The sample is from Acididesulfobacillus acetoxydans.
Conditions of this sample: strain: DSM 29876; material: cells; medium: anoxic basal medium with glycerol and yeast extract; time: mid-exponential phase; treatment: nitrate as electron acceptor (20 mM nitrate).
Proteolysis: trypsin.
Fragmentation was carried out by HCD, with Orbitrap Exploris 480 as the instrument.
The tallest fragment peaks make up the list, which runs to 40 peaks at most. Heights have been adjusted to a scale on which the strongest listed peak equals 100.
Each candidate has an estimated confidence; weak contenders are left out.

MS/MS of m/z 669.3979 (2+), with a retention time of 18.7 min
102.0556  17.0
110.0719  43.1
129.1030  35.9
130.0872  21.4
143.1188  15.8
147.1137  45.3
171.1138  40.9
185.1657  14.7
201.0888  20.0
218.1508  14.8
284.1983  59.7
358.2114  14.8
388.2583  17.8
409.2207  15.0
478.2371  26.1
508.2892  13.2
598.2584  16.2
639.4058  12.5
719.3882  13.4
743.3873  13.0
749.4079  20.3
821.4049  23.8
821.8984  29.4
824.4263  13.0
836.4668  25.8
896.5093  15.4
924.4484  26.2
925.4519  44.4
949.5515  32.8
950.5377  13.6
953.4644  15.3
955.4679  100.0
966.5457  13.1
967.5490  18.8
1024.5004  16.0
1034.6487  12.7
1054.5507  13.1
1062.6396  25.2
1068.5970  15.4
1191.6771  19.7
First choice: IRPVSPGELIEK (0.90)
Calculated monoisotopic mass: 1336.7715 Da
Error: +7.3 ppm
Matched intensity: 25%
Bond coverage: 5 of 11
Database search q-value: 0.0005
Neutral mass: 1336.781 Da
Order taken from the database: I1-R2, P3-E8
Interpreted peaks:
102.0556 imm. E
129.1030 y1-H2O
130.0872 y1-NH3
147.1137 y1
836.4668 b8
949.5515 b9
1062.6396 b10
1068.5970 y10
1191.6771 b11
Probably co-isolated: VATHVTEADIAEQHIGIAK, 3+, precursor 668.36. Ions: b2 171.1138, y2 218.1508, y4 388.2583, b4 409.2207, b5 508.2892, b9 924.4484, y9 966.5457